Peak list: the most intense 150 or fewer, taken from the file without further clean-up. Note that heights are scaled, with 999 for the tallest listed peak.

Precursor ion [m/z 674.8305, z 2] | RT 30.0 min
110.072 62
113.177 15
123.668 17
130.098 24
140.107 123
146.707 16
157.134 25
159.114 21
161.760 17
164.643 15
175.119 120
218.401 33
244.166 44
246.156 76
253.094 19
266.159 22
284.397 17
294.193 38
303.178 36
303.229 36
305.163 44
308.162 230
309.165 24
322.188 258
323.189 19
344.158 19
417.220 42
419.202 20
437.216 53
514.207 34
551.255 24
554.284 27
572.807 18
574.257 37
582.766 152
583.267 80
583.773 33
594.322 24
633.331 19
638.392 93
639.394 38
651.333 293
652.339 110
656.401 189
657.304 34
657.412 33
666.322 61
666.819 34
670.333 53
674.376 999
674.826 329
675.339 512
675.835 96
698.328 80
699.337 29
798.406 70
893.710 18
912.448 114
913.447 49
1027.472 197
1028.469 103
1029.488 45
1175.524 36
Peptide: K(+56.03)HDNFPHNQR
Chance of being right: 70%
Other contenders: (+56.03)-KHDNFPHNQR (prob. 15%)
The site of the modification is ambiguous.
Source protein: Translin-associated protein X (TSNAX, Q99598) | Neutral mass: 1347.646 Da
Interpreted peaks (best match): imm(H) (110.07) | a1 (157.13) | y1 (175.12) | int. HD (253.09) | a2 (294.19) | y2 (303.18) | b2-NH3 (305.16) | b2 (322.19) | b2 isotope (323.19) | y3 (417.22) | b3-H2O (419.20) | b3 (437.22) | int. HDNF (514.21) | b4 (551.26) | y4 (554.28) | y9-NH3 2+ (574.26) | y9 2+ (582.77) | y9 2+ isotope (583.27) | y9 2+ 2nd isotope (583.77) | y5 (651.33) | y5 isotope (652.34) | prec-NH3 2+ (666.32) | prec-NH3 2+ isotope (666.82) | a5 (670.33) | prec 2+ (674.83) | b5 (698.33) | b5 isotope (699.34) | y6 (798.41) | y7 (912.45) | y7 isotope (913.45) | y8 (1027.47) | y8 isotope (1028.47)

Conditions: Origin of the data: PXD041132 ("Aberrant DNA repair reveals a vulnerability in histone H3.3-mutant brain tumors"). The sample was taken from Homo sapiens. The peptides come from proteins digested with trypsin. Which instrument and fragmentation? Q Exactive HF and HCD.